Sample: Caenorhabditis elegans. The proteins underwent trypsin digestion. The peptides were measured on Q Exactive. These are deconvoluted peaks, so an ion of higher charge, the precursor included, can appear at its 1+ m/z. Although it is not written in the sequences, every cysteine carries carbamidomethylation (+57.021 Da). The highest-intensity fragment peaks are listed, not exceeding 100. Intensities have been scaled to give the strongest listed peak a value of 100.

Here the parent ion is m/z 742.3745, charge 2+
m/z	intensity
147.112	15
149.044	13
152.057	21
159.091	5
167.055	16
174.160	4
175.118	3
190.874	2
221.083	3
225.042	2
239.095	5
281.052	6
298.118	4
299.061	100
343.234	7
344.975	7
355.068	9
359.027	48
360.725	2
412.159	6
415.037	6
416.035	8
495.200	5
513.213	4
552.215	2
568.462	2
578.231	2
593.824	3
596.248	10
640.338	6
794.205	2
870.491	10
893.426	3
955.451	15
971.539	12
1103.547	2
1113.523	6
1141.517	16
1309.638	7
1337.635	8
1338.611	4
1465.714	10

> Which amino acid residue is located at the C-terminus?
It is lysine (K).

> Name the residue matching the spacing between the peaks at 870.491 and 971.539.
Peak-to-peak difference 101.048; matches threonine (T), residue mass 101.048.

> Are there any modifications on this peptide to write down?
The answer is yes: cyclisation to pyroglutamate on the N-terminus.

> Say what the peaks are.
147.112 y1 +K, 343.234 y3 +PV, 870.491 y7, 971.539 y8 +T, 593.824 y10++ +NT, 298.118 b2 +(pyro)-QW, 412.159 b3 +N, 513.213 b4 +T, 1141.517 b9, 1337.635 b11 +PV, 495.200 b4-H2O, 596.248 b5-H2O, 1113.523 a9, 1309.638 a11, 159.091 imm. W

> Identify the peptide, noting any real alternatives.
#1 (pyro)-QWNTTQGRWPVK	secure, 99%

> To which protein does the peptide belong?
Large ribosomal subunit protein uL22 (rpl-17, Q9BL19), residues 77 to 88.

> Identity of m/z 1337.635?
Identity of m/z 1337.635: b11 - the first 11 residues (QWNTTQGRWPV), charge 1+.

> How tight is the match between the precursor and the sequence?
The m/z calculates to 742.3757, so the error is -1.6 ppm.

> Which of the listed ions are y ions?
y1, y3, y7, y8 and y10.